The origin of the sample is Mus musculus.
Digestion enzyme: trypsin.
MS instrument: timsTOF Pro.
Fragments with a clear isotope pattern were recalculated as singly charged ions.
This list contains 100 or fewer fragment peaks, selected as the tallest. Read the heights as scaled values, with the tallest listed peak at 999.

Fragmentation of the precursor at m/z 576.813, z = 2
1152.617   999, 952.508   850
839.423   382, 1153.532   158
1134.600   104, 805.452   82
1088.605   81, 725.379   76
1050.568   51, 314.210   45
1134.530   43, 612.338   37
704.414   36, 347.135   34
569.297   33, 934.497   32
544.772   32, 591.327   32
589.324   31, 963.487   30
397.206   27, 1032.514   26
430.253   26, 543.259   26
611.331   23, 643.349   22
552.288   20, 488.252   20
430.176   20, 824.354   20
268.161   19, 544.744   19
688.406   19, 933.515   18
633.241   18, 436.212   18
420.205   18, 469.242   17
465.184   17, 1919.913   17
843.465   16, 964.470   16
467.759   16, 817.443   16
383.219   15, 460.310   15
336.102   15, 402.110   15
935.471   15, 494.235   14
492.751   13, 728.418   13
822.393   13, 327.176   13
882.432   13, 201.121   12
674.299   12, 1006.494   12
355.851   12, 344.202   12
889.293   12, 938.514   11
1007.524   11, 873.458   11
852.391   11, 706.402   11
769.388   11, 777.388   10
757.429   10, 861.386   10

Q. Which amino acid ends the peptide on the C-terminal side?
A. Residue: lysine (K).

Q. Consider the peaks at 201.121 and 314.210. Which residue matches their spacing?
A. The spacing of 113.089 matches leucine or isoleucine (L/I), whose residue mass is 113.084.

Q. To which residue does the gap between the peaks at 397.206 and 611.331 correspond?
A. Peak-to-peak difference 214.125; matches lysine (K) with hydroxyisobutyrylation, residue mass 214.132.

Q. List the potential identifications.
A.
1. TVINNK(+86.04)SYK (90%)

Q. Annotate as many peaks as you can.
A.
mz,ion
201.121,b2
314.210,b3
397.206,y3
467.759,y7-H2O++
611.331,y4
725.379,y5
822.393,y6-NH3
839.423,y6
843.465,b7
934.497,y7-H2O
935.471,y7-NH3
952.508,y7
1152.617,p

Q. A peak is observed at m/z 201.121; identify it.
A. At m/z 201.121: b2, corresponding to the first 2 residues (TV), charge 1+.

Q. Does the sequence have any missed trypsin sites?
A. Zero.